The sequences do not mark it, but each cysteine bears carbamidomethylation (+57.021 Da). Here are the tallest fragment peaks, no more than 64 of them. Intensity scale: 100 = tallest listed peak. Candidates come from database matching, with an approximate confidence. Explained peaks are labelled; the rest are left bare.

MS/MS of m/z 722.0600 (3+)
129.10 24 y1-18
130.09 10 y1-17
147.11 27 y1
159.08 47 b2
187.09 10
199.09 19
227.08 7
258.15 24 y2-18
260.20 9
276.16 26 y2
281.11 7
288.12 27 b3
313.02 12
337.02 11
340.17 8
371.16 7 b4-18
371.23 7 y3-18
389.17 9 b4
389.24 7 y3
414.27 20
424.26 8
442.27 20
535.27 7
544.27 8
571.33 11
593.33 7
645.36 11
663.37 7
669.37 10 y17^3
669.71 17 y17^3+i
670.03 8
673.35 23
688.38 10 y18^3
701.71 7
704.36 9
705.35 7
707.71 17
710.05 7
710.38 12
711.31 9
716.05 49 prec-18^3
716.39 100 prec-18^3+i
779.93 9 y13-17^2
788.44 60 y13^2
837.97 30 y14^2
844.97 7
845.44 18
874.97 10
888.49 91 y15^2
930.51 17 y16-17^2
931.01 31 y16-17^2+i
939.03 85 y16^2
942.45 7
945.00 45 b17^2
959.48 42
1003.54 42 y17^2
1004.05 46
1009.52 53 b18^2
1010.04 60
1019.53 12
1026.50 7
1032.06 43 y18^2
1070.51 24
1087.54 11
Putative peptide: TGETTVFSVGRFRVTHIEK (confidence 99%)
Error: +6.7 ppm
Matched intensity: 63%
Cleavages seen: 9 of 18
Protein match: RELT-like protein 2 (RELL2, Q8NC24)
Observed mass: 2163.158 Da
Residues whose order the peaks leave open: F7-H16

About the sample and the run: Organism: Homo sapiens. The proteins were cleaved with trypsin. Fragmentation method: HCD.